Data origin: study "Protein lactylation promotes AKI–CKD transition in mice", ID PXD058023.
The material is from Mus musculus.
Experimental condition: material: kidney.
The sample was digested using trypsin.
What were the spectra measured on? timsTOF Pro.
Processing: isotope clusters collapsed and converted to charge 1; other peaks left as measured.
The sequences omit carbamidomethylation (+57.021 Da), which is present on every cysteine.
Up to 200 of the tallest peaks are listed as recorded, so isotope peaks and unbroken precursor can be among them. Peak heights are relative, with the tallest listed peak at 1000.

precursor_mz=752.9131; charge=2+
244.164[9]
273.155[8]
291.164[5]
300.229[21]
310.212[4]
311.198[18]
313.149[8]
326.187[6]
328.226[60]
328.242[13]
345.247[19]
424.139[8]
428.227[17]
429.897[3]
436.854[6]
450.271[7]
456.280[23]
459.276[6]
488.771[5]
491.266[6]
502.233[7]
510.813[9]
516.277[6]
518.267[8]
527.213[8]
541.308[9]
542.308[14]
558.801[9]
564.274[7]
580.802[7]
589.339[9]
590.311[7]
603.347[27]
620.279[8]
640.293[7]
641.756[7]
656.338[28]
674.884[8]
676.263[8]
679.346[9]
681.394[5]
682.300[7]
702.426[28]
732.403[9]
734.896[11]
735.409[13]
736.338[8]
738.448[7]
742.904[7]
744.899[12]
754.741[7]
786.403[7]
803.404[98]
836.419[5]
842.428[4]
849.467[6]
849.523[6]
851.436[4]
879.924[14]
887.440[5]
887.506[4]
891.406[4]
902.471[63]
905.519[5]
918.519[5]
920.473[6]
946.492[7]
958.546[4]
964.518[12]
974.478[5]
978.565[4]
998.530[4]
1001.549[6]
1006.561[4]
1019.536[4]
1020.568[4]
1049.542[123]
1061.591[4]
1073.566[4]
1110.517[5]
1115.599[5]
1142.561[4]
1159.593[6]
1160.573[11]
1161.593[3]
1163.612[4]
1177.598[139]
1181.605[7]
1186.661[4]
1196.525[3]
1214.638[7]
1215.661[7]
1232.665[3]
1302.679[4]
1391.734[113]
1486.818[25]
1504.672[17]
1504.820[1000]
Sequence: LK(+86.04)QFVFDLHSGK
How sure: 90%
Precursor error: +2.0 ppm | Share of listed intensity explained: 79% | Backbone bonds with an ion: 9 of 11 | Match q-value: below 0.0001 | Organism: Mus musculus | Measured neutral mass: 1503.812 Da
Annotated peaks: 1504.820 [p] | 1177.598 [y10] | 1049.542 [y9] | 1391.734 [y11] | 803.404 [y7] | 902.471 [y8] | 328.226 [b2] | 702.426 [b5] | 656.338 [y6] | 603.347 [b4] | 456.280 [b3] | 300.229 [a2] | 311.198 [b2-NH3] | 428.227 [y4] | 964.518 [b7] | 1160.573 [y10-NH3] | 589.339 [int K(+86.04)QFV] | 541.308 [y5] | 273.155 [y3-H2O] | 946.492 [b7-H2O] | 580.802 [y10-NH3++] | 1214.638 [b9] | 516.277 [y9-H2O++] | 1159.593 [y10-H2O] | 291.164 [y3] | 310.212 [b2-H2O] | 1186.661 [a9]